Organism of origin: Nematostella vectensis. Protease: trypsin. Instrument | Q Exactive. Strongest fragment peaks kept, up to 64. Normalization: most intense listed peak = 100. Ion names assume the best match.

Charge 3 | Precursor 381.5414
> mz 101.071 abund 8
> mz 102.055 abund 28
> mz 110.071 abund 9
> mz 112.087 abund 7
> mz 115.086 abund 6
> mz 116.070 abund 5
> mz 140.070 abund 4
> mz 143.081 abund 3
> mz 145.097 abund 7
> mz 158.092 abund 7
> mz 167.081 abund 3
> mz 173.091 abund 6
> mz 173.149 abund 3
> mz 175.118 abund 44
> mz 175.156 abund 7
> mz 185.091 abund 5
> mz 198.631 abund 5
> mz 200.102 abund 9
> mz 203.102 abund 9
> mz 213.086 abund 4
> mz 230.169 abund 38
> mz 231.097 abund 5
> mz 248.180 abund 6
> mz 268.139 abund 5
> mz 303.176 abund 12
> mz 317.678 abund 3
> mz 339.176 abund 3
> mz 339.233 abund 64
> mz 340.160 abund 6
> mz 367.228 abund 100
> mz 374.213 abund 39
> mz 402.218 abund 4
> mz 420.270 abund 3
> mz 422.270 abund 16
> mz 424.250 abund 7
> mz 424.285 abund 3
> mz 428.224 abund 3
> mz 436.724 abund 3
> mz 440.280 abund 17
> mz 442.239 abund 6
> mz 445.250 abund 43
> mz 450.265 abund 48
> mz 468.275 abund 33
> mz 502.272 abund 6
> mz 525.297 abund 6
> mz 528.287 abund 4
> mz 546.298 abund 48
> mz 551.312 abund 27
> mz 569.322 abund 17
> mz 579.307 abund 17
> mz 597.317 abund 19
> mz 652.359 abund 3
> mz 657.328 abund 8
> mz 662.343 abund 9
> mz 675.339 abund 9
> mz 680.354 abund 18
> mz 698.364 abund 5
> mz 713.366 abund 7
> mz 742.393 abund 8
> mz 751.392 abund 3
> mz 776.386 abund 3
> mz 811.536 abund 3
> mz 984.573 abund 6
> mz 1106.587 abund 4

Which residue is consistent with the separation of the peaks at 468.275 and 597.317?
The step is 129.042; glutamate (E) has residue mass 129.043 and matches it.

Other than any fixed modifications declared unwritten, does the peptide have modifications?
Yes, the peptide is modified: a TMT 6/10/11-plex tag on the N-terminus.

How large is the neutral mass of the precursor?
Neutral mass: 1141.602 Da; formula: (m/z − 1.00728) × 3.

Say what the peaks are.
101.071 -> immonium Q, 102.055 -> immonium E, 110.071 -> immonium H, 112.087 -> immonium R-NH3, 115.086 -> internal AA-CO, 143.081 -> internal AA, 145.097 -> internal TA-CO, 158.092 -> y(1)-NH3, 173.091 -> internal TA, 175.118 -> y(1), 200.102 -> internal AQ, 203.102 -> internal TE-CO, 213.086 -> internal TE-H2O, 230.169 -> tag ion, 231.097 -> internal TE, 303.176 -> y(2), 339.233 -> a(1), 367.228 -> b(1), 374.213 -> y(3), 428.224 -> y(4)-NH3, 440.280 -> a(2), 445.250 -> y(4), 450.265 -> b(2)-H2O, 468.275 -> b(2), 528.287 -> y(5)-H2O, 546.298 -> y(5), 569.322 -> a(3), 579.307 -> b(3)-H2O, 597.317 -> b(3), 657.328 -> y(6)-H2O, 675.339 -> y(6), 680.354 -> b(4)-H2O, 698.364 -> b(4), 751.392 -> b(5)-H2O, 776.386 -> y(7)

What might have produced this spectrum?
[TMT6plex]-HTETAAQR
Match confidence: near certain

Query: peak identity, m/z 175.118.
The ion observed at m/z 175.118 is y(1). It represents the last residue (R), charge 1+.

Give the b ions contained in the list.
b1, b2, b3 and b4.

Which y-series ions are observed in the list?
y1, y2, y3, y4, y5, y6 and y7.